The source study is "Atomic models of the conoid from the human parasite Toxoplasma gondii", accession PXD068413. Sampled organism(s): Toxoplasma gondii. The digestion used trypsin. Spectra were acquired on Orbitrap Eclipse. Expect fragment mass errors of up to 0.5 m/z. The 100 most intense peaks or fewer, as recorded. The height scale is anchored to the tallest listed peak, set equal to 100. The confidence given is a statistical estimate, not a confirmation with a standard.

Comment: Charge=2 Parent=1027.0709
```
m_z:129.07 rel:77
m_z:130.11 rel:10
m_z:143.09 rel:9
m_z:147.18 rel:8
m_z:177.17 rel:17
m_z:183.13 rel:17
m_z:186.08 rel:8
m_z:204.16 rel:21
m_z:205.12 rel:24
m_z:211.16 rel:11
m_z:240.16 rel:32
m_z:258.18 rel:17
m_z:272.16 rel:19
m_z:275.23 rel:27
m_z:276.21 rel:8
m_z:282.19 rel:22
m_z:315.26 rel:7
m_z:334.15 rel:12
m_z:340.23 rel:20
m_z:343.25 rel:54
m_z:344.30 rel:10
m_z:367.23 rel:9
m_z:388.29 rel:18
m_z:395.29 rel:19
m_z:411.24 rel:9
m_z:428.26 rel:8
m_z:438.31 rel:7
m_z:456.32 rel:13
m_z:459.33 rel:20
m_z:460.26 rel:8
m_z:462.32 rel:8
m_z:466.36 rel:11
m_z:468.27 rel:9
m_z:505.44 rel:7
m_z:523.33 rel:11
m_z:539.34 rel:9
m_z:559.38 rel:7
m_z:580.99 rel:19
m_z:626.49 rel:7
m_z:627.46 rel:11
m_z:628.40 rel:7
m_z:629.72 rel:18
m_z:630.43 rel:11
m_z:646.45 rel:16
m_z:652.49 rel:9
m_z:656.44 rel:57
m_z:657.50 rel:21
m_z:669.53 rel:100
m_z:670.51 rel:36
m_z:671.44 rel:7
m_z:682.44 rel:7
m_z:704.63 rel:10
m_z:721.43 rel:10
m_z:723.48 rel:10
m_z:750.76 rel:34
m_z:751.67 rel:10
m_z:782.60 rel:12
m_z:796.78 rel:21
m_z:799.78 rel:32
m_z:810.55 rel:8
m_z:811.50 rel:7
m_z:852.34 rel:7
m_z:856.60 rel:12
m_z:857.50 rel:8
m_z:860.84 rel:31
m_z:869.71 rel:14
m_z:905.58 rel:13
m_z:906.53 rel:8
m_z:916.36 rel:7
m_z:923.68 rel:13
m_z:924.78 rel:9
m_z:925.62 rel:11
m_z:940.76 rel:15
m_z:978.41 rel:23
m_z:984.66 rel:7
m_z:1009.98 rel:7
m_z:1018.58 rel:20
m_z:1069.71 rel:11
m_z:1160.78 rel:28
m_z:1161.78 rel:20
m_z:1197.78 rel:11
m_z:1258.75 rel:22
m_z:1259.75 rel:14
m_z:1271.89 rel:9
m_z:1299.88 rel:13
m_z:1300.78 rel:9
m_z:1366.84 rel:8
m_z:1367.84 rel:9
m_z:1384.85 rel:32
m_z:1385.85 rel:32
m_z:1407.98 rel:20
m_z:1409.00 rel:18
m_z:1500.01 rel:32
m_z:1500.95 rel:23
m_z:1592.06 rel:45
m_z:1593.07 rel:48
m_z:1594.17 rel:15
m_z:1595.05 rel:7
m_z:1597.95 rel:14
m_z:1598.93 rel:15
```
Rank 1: GFEKPSPIQEASIPIALAGK
Confidence: 99%
Monoisotopic mass: 2052.1255 Da
Precursor mass error: +0.8 ppm
Share of listed intensity explained: 41%
Cleavages seen: 16 of 19
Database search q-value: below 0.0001
Species: Toxoplasma gondii
Measured neutral mass: 2052.127 Da
Residues the ladder does not order: G1-F2, P7-I8, P14-I15
Fragment annotation: 669.53 [y7] | 1593.07 [y16 iso1] | 1592.06 [y16] | 670.51 [y7 iso1] | 1385.85 [b13 iso1] | 1384.85 [b13] | 860.84 [y17++] | 275.23 [y3] | 205.12 [b2] | 204.16 [y2] | 796.78 [y16++] | 459.33 [y5] | 1407.98 [y14] | 388.29 [y4] | 1409.00 [y14 iso1] | 258.18 [y3-NH3] | 177.17 [a2] | 646.45 [b6] | 940.76 [y10] | 869.71 [y9] | 334.15 [b3] | 782.60 [y8] | 856.60 [b8] | 1197.78 [y12] | 1069.71 [y11] | 704.63 [y14++] | 652.49 [y7-NH3] | 1367.84 [b13-NH3] | 1366.84 [b13-H2O] | 460.26 [y5 iso1] | 462.32 [b4] | 147.18 [y1] | 186.08 [y2-H2O] | 857.50 [b8 iso1] | 559.38 [b5] | 984.66 [b9]